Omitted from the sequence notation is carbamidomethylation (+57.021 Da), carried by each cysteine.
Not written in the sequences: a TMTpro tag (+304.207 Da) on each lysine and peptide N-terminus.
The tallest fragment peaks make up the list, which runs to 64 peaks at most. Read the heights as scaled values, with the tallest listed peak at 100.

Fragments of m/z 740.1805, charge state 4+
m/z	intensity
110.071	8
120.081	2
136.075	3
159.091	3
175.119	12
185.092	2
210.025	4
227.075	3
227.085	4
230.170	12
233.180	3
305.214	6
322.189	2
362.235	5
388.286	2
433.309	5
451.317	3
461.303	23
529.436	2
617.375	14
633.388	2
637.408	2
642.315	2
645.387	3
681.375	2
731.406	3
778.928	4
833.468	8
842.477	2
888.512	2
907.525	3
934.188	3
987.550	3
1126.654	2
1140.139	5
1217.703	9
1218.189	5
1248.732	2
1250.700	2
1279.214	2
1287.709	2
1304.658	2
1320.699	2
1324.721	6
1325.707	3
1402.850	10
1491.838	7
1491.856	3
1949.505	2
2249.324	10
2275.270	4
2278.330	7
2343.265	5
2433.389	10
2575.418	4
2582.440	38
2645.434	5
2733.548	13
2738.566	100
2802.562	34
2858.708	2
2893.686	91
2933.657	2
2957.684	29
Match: GVPSPVKEPEKTDM(ox)VIFR [90%]
Precursor mass error: +1.7 ppm
Bond coverage: 8 of 17
Order not shown by the fragments: P3-S4, P5-K7, P9-D13, M14-I16
Peaks accounted for:
110.071	8	n/a
120.081	2	imm F
136.075	3	n/a
159.091	3	n/a
175.119	12	y1+
185.092	2	n/a
210.025	4	n/a
227.075	3	n/a
227.085	4	n/a
230.170	12	n/a
233.180	3	n/a
305.214	6	intact tag
322.189	2	y2+
362.235	5	b1+
388.286	2	n/a
433.309	5	a2+
451.317	3	n/a
461.303	23	b2+
529.436	2	n/a
617.375	14	y5-CH4SO+
633.388	2	n/a
637.408	2	b7++
642.315	2	n/a
645.387	3	b4+
681.375	2	y5+
731.406	3	n/a
778.928	4	n/a
833.468	8	n/a
842.477	2	n/a
888.512	2	n/a
907.525	3	n/a
934.188	3	n/a
987.550	3	n/a
1126.654	2	n/a
1140.139	5	n/a
1217.703	9	n/a
1218.189	5	n/a
1248.732	2	n/a
1250.700	2	n/a
1279.214	2	n/a
1287.709	2	n/a
1304.658	2	n/a
1320.699	2	n/a
1324.721	6	n/a
1325.707	3	n/a
1402.850	10	b8+
1491.838	7	y10-CH4SO+
1491.856	3	n/a
1949.505	2	n/a
2249.324	10	n/a
2275.270	4	n/a
2278.330	7	n/a
2343.265	5	n/a
2433.389	10	y16-CH4SO+
2575.418	4	n/a
2582.440	38	n/a
2645.434	5	n/a
2733.548	13	n/a
2738.566	100	n/a
2802.562	34	n/a
2858.708	2	n/a
2893.686	91	n/a
2933.657	2	n/a
2957.684	29	precursor+

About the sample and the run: Proteins were subjected to digestion with trypsin. MS used: Orbitrap Exploris 480. Fragments with a clear isotope pattern were recalculated as singly charged ions.